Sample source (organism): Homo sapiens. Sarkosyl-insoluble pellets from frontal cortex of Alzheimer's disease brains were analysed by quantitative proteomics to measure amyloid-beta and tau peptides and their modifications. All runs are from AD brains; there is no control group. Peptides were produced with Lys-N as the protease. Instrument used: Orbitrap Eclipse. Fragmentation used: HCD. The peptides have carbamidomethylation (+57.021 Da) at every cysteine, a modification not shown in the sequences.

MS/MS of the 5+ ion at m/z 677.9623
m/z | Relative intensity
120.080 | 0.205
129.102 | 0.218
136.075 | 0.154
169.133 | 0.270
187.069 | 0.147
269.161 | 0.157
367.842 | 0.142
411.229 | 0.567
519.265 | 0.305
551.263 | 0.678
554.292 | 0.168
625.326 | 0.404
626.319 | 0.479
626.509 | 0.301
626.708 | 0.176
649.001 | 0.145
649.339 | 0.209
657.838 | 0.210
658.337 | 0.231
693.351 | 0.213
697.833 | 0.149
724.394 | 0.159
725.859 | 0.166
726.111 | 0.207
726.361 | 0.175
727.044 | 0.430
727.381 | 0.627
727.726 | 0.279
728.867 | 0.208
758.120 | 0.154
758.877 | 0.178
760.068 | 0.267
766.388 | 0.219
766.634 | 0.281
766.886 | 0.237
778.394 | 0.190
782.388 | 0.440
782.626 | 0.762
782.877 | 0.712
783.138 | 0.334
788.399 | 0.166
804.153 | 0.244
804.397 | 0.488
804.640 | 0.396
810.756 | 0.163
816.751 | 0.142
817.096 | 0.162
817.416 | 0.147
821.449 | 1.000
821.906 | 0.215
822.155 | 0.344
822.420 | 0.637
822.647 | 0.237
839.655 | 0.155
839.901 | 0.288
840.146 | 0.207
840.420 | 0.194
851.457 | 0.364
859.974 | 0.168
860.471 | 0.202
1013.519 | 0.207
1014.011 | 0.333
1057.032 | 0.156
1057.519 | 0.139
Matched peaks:
- y(2) +HL, 269.161
- y(5) +DGL, 554.292
- y(6) +A, 625.326
- y(7) +V, 724.394
- y(8) +P, 821.449
- y(8)++, 411.229
- b(15)++, 851.457
- b(17)+++ +KD, 649.001
- b(19)+++ +YA, 727.044
- b(20)+++ +V, 760.068
- imm F, 120.080
- imm Y, 136.075
- b(17)+++ M+1, 649.339
- b(19)+++ M+1, 727.381
Best match: KRTNQRGAEILADTFKDYAVSTVPVADGLHL, probability 0.90
Modifications: none
Calculated mass: 3384.7790 Da
Precursor error: -1.1 ppm
Explained intensity: 27%
Backbone bonds with an ion: 9 of 30
Source protein: N(G),N(G)-dimethylarginine dimethylaminohydrolase 1 (DDAH1, O94760)
Residues: 144-174
Taxon: Homo sapiens
Precursor neutral mass: 3384.775 Da
Order taken from the database: K1-F15, K16-D17, Y18-A19, S21-V23, D27-L29, H30-L31